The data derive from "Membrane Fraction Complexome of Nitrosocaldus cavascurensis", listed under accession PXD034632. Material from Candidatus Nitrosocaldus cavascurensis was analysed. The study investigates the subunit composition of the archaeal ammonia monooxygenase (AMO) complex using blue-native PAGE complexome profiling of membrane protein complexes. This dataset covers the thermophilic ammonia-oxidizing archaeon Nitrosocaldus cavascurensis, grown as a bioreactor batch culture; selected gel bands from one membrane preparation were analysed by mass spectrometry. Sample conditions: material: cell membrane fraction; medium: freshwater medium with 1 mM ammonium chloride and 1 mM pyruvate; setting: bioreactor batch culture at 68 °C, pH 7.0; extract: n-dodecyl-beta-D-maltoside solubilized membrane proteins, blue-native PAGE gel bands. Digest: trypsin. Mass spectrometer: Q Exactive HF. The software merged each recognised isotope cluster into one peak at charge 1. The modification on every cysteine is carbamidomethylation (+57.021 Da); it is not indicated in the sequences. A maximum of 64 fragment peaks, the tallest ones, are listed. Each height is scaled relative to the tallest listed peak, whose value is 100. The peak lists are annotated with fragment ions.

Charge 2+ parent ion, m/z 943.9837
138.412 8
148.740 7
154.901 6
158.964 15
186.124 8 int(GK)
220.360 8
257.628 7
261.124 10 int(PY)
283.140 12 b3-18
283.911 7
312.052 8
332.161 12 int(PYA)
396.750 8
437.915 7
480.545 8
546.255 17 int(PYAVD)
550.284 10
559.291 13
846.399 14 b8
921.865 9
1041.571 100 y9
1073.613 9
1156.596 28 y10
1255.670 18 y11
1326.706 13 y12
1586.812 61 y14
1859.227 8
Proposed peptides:
  DGKPYAVDPSNLNIEVR - 0.90
Calculated monoisotopic mass: 1885.9534 Da
Share of listed intensity explained: 68%
Bonds covered: 5 of 16
Protein match: Uncharacterized protein (NCAV_1579, A0A2K5AT13)
Position in protein: 61-77
Taxon: Candidatus Nitrosocaldus
Observed mass: 1885.953 Da